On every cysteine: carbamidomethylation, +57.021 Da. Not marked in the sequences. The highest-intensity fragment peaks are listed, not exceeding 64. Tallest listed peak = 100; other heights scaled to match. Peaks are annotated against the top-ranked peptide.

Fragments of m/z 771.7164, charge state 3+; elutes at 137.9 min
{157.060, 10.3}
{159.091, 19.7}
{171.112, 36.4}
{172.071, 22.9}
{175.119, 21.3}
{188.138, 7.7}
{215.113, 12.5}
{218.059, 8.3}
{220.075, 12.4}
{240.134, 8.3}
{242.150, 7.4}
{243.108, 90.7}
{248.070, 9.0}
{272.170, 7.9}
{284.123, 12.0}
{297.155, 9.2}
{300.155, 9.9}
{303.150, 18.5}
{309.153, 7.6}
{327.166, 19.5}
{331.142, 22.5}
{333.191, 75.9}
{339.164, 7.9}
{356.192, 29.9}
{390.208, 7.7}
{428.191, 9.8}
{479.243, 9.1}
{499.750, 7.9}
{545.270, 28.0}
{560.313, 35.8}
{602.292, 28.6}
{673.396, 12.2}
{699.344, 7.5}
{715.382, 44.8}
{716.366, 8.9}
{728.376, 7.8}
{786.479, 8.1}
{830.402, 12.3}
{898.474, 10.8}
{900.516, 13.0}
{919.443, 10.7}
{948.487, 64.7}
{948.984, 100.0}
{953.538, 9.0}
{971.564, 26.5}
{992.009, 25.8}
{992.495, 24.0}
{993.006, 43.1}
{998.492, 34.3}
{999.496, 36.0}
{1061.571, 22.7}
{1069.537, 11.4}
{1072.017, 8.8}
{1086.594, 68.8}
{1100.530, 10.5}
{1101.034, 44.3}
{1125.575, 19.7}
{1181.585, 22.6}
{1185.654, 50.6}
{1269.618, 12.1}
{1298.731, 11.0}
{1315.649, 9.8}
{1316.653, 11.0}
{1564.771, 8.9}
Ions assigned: 333.191 y2+, 545.270 y4+, 602.292 y5+, 715.382 y6+, 830.402 y7+, 998.492 y9+, 499.750 y9++, 1069.537 y10+, 948.487 y17++, 992.009 y18++, 1072.017 y19++, 1100.530 y20++, 171.112 b2+, 331.142 b3+, 919.443 b8+, 1315.649 b12+, 303.150 a3+, 240.134 internal APA, 284.123 internal PAD, 300.155 internal EVA, 728.376 internal PTFRPE, 159.091 imm. W, 948.984 y17++ iso1, 999.496 y9+ iso1, 1316.653 b12+ iso1
Peptide call: LGCSPTFRPEVAPADLGPDWK
Reliability: 0.99
Other contenders: -
Formula: C104H157N27O31S; Calculated monoisotopic mass: 2312.1260 Da; Backbone bonds with an ion: 12 of 20; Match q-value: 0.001; Species: Pseudomonas aeruginosa; Precursor neutral mass: 2312.127 Da

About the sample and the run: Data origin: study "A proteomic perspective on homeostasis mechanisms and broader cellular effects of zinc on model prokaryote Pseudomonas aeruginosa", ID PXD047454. Origin (species): Pseudomonas aeruginosa PAO1. The protease used was trypsin. MS used: Q Exactive.